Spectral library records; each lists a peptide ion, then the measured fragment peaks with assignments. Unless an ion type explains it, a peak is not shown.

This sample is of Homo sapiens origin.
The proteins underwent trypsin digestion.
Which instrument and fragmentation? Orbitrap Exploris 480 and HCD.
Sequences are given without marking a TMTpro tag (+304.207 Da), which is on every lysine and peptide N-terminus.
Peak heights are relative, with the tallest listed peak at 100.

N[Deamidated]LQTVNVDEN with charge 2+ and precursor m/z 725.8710
• [173.127:7] <internal TV-CO>
• [186.122:27] <internal VN-CO>
• [187.106:6] <internal VD-CO>
• [201.122:8] <internal TV>
• [214.117:39] <internal VN>
• [215.101:15] <internal VD>
• [244.091:34] <y2-H2O>
• [245.075:43] <y2-NH3>
• [262.102:11] <y2>
• [305.212:8] <cleaved tag>
• [315.164:9] <internal TVN>
• [329.143:17] <internal NVD>
• [344.143:4] <internal VDE>
• [359.117:11] <y3-H2O>
• [377.128:15] <y3>
• [420.238:37] <b1>
• [458.184:8] <y4-H2O>
• [505.327:4] <a2>
• [533.321:39] <b2>
• [633.383:9] <a3>
• [661.379:82] <b3>
• [734.430:7] <a4>
• [744.415:66] <b4-H2O>
• [745.404:5] <b4-NH3>
• [762.426:100] <b4>
• [833.498:9] <a5>
• [843.483:24] <b5-H2O>
• [861.493:53] <b5>
• [947.541:7] <a6>
• [975.536:75] <b6>
• [1046.604:4] <a7>
• [1074.603:18] <b7>
• [1189.630:12] <b8>
ID confidence: very strong, 99%